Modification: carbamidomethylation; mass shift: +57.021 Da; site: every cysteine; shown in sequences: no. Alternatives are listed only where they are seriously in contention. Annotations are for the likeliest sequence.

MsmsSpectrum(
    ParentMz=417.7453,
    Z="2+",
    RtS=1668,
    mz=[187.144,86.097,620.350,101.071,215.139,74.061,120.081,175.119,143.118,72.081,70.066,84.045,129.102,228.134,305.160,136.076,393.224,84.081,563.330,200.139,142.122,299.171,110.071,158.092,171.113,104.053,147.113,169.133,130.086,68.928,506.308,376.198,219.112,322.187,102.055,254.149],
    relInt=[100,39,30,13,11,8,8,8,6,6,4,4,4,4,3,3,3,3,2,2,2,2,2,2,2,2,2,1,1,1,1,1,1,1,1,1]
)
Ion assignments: 74.061 a1, 86.097 imm. L/I, 120.081 imm. F, 143.118 internal LG-CO, 158.092 y1-NH3, 171.113 internal LG, 175.119 y1, 187.144 a2, 215.139 b2, 219.112 internal AF, 228.134 internal LGG, 254.149 b3-H2O, 299.171 internal GGLA, 305.160 y2-NH3, 322.187 y2, 376.198 y3-NH3, 393.224 y3, 506.308 y4, 563.330 y5, 620.350 y6
Plausible peptides:
#1 TLGGLAFR (confident, 99%)
Modifications: none
Calculated monoisotopic mass: 833.4759 Da
Mass error: +0.1 ppm
Share of listed intensity explained: 82%
Bonds covered: 6 of 7
Species: Aliivibrio salmonicida

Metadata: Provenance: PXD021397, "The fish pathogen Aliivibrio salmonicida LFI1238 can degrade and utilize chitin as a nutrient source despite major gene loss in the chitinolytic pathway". This sample is of Aliivibrio salmonicida LFI1238 origin. The sample: strain: LFI1238; medium: minimal medium with 1% beta-chitin as sole carbon source; time: mid-exponential phase. The peptides result from digestion with trypsin. Peptides were fragmented with HCD and the spectra were recorded on Q Exactive.